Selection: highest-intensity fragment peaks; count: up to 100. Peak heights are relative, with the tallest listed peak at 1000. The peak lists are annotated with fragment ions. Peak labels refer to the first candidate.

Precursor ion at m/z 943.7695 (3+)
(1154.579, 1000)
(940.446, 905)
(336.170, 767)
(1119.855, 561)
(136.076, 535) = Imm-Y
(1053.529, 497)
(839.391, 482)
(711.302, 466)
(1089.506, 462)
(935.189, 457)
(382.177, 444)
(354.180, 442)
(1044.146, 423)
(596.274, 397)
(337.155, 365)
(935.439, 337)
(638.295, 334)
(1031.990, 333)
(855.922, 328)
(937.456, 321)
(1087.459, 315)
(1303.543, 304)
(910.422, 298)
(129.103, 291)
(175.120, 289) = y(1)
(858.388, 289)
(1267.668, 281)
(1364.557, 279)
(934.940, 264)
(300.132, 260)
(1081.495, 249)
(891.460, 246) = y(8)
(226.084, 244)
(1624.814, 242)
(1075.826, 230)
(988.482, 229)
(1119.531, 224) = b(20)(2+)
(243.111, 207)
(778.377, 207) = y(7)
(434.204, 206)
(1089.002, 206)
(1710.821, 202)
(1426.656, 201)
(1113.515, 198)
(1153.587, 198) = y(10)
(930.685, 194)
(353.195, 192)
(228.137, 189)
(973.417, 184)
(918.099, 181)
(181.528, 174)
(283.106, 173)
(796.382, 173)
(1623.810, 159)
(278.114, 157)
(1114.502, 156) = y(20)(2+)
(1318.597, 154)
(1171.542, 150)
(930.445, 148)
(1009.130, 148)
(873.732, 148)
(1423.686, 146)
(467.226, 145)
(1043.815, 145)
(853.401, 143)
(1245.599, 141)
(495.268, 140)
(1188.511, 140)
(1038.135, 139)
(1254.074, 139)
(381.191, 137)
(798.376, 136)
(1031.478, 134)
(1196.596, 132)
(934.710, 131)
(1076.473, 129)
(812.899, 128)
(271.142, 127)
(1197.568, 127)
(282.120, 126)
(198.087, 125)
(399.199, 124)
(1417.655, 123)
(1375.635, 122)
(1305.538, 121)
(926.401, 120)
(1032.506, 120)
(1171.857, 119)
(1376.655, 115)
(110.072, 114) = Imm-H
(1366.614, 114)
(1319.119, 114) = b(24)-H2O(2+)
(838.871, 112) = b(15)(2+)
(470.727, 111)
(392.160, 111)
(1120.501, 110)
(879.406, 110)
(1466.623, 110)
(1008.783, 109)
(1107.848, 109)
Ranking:
* HGM(+15.99)FLVRDSSTC(+57.02)PGDYVLSVSENSR: 90%
Formula: C118H185N35O42S2
Explained intensity: 9%
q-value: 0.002
Residues whose order the peaks leave open: H1-L5, V6-D15, Y16-V17, S19-V20, S21-S24

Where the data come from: In terms of species, the sample is from Homo sapiens. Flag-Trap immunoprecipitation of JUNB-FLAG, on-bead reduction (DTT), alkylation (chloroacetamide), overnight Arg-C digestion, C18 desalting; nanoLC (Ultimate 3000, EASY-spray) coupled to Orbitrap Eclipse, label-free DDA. Experimental condition: strain: HAP1; material: cells; genotype: ADO knockout, transfected with JUNB-FLAG plasmid; health: chronic myelogenous leukemia derived cell line; treatment: non-targeting control siRNA; dose: 25 nM siRNA; medium: IMDM; extract: JUNB-FLAG immunoprecipitation (Flag-Trap), Arg-C digest. Peptides were fragmented with HCD and the spectra were recorded on Orbitrap Eclipse.